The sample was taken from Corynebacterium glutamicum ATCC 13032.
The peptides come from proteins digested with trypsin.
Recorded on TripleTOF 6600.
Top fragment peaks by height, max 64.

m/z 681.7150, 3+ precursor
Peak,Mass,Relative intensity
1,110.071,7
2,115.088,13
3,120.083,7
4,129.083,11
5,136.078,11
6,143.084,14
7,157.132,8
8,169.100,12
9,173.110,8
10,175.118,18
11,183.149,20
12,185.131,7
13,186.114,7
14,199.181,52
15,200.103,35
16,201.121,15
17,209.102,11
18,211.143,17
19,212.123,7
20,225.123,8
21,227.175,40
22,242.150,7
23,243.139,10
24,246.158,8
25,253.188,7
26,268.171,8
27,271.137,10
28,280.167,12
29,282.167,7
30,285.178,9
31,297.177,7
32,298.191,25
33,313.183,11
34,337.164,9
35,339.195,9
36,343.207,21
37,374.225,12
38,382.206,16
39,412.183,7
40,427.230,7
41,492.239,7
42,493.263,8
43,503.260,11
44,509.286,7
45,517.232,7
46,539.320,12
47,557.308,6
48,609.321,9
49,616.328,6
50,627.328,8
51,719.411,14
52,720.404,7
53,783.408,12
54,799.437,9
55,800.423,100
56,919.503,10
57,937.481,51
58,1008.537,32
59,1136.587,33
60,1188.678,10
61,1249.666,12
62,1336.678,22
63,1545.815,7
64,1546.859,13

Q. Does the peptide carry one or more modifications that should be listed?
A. No, there is none to report.

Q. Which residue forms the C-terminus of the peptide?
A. Arginine, i.e. R.

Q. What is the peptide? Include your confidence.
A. {"ILAAGAPLSLQAHPSLEQAR": 0.99}

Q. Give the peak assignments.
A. 110.071 is Imm-H; 175.118 is y1; 183.149 is internal PL-CO; 199.181 is a2; 200.103 is internal QA; 201.121 is internal LS; 209.102 is internal AH; 211.143 is internal PL; 227.175 is b2; 242.150 is internal LQ; 246.158 is y2; 337.164 is internal QAH; 503.260 is y4; 539.320 is internal PLSLQ; 616.328 is y11-H2O^2; 783.408 is y7-NH3; 800.423 is y7; 937.481 is y8; 1008.537 is y9; 1136.587 is y10; 1249.666 is y11; 1336.678 is y12; 1546.859 is y14